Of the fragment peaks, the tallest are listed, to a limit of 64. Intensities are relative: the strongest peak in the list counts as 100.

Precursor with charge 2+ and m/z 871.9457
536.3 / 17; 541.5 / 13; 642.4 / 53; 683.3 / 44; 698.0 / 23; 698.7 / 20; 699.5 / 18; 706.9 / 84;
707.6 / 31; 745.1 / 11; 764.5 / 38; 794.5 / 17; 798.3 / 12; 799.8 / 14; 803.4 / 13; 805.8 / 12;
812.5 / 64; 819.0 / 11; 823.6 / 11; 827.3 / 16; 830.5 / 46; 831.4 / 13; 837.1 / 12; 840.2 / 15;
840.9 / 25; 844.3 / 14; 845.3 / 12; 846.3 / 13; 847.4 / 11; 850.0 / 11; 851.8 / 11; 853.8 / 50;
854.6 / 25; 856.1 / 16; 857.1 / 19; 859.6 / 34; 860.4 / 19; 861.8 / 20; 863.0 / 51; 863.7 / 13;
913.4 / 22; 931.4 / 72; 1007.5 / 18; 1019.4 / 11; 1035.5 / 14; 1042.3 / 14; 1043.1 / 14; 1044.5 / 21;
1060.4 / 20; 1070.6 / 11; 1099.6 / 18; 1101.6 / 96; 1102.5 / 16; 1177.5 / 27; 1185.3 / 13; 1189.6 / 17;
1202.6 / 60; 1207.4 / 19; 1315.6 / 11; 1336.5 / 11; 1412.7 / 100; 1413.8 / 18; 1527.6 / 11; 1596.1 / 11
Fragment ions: [(536.3, "y(4)"), (683.3, "y(5) +F"), (830.5, "y(6) +F"), (931.4, "y(7) +T"), (1044.5, "y(8) +L"), (1101.6, "y(9) +G"), (1202.6, "y(10) +T"), (1315.6, "y(11) +L"), (1412.7, "y(12) +P"), (706.9, "y(12)++"), (1527.6, "y(13) +D"), (764.5, "y(13)++"), (541.5, "b(5)"), (642.4, "b(6) +T"), (812.5, "b(8) +GL"), (913.4, "b(9) +T"), (1060.4, "b(10) +F"), (1336.5, "b(12) +FE"), (794.5, "b(8)-H2O"), (1189.6, "b(11)-H2O"), (863.0, "precursor-H2O++"), (831.4, "y(6) isotope"), (1102.5, "y(9) isotope"), (1413.8, "y(12) isotope")]
Putative IDs: {"NTDPLTGLTFFEM(ox)IK": 0.90}
Modifications: oxidation on M13 | Share of listed intensity explained: 57% | Cleavages seen: 11 of 14 | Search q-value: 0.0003 | Neutral mass: 1741.877 Da

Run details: The study covers Bathymodiolus thermophilus and Bathymodiolus azoricus. Sample conditions: material: gill tissue. Enzymatic digestion was performed using trypsin. Low-resolution MS/MS; allow 0.5 m/z on fragment masses.